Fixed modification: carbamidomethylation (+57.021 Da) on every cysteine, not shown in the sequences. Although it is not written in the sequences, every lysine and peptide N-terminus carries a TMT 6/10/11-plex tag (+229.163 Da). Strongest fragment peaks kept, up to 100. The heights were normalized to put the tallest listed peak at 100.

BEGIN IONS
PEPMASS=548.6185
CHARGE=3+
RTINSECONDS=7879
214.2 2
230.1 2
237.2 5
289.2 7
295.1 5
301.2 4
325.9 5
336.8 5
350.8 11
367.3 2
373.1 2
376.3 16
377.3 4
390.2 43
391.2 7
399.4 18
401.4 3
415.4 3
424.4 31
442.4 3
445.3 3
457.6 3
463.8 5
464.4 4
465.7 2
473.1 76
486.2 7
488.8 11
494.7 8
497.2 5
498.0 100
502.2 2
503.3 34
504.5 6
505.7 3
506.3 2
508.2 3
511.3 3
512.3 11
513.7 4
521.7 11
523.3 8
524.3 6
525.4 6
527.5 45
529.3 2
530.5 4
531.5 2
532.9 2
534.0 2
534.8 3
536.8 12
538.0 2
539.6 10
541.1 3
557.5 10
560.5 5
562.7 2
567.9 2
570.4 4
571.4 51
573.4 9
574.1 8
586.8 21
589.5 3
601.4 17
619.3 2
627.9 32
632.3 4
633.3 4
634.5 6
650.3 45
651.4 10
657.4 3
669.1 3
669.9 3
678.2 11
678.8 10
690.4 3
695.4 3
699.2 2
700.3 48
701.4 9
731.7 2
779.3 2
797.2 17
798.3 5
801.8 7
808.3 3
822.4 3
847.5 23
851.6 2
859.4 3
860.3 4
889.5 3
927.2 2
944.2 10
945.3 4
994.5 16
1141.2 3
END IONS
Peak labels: 289.2: y2, 350.8: b4(2+), 390.2: y3, 391.2: y3 iso1, 399.4: y6(2+), 424.4: b5(2+), 473.1: y7(2+), 488.8: b6-18(2+), 498.0: b6(2+), 503.3: y4, 504.5: y4 iso1, 571.4: b7(2+), 573.4: a3, 601.4: b3, 627.9: b8(2+), 650.3: y5, 651.4: y5 iso1, 678.2: b9(2+), 700.3: b4, 701.4: b4 iso1, 797.2: y6, 798.3: y6 iso1, 847.5: b5, 994.5: b6
Suggested sequence: QQDVFM[Oxidation]FLTNR
ID confidence: 99%
Other candidates: none close
Modifications: oxidation on M6 | Theoretical neutral mass: 1642.8340 Da | Precursor mass error: -0.2 ppm | Share of listed intensity explained: 62% | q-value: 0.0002 | Source protein: Procollagen-lysine,2-oxoglutarate 5-dioxygenase 1 (PLOD1, Q02809) | Species: Homo sapiens | Measured neutral mass: 1642.834 Da

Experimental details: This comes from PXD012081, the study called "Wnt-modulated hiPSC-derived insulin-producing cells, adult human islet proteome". Taxonomy: Homo sapiens. The protein sample was treated with trypsin for digestion. Recorded with CID fragmentation (instrument: Orbitrap Fusion). Fragment masses are of low resolution, good to about 0.5 m/z.